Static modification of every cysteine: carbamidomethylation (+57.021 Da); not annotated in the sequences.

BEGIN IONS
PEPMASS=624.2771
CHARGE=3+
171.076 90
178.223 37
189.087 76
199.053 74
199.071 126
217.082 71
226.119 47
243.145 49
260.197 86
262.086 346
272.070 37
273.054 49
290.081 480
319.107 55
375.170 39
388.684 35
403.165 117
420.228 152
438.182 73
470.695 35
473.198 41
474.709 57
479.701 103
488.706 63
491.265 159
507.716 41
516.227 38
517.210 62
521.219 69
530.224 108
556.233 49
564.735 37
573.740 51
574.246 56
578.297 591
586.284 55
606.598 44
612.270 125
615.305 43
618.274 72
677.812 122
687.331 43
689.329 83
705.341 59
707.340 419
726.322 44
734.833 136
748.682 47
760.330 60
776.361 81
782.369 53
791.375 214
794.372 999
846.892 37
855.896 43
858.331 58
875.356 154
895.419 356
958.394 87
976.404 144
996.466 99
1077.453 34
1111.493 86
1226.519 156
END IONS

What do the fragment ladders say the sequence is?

Neutral mass 1869.809 Da (precursor m/z 624.2771, 3+).

From the C-terminus, the y series, with water plus one proton (19.018) as its origin:
y2 260.197: +241.179 = a gap that fits K + L/I (order open)
y3 420.228: +160.031 = C(+57.02)
y4 491.265: +71.037 = A
y5 578.297: +87.032 = S
y6 707.340: +129.043 = E
y7 794.372: +87.032 = S
y8 895.419: +101.047 = T
y9 996.466: +101.047 = T
y10 1111.493: +115.027 = D
y11 1226.519: +115.026 = D
Last y ion to MH+: 644.30 = an open gap

Beginning at a proton (1.007), read the b ions from the N-terminus:
b2 290.081: +289.074 = a gap that fits C(+57.02) + E (order open)
b3 403.165: +113.084 = L/I
b4 517.210: +114.045 = N
b6 760.330: +243.120 = a gap that fits D + K, or G + W, or R + S (order open)
b7 875.356: +115.026 = D
b8 976.404: +101.048 = T
b9 1077.453: +101.049 = T

b 517.210 plus y 1226.519 differs from the neutral mass plus two protons by 128.10 = K

Reading, N- to C-terminus: <289.074>LNKDDTTSESAC<241.179> (unresolved stretches are given as masses). Each L may be isoleucine.

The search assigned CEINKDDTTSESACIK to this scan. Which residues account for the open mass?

289.074 = C[+57.0215]E (calculated 289.073)
241.179 = IK (calculated 241.179)
Calculated mass 1869.808 Da; observed 1869.809 Da.

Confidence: firm
Fragment ions: internal-TS-H2O 171.08 | internal-TS 189.09 | internal-DT-H2O 199.07 | internal-DT 217.08 | internal-NK 243.15 | y2 260.20 | a2 262.09 | b2-H2O 272.07 | b2 290.08 | internal-SAC 319.11 | a3 375.17 | y7-H2O^2 388.68 | b3 403.17 | y3 420.23 | b7^2 438.18 | internal-NKDD 473.20 | b8-H2O^2 479.70 | b8^2 488.71 | y4 491.27 | b4 517.21 | b9-H2O^2 530.22 | b10-H2O^2 573.74 | b10-H2O^2 iso1 574.25 | y5 578.30 | parent-H2O^3 618.27 | y12^2 677.81 | y6-H2O 689.33 | y6 707.34 | y13^2 734.83 | b6 760.33 | y7-H2O 776.36 | y14-H2O^2 782.37 | y14^2 791.38 | y7 794.37 | y15-H2O^2 846.89 | y15^2 855.90 | b7-NH3 858.33 | b7 875.36 | y8 895.42 | b8-H2O 958.39 | b8 976.40 | y9 996.47 | b9 1077.45 | y10 1111.49 | y11 1226.52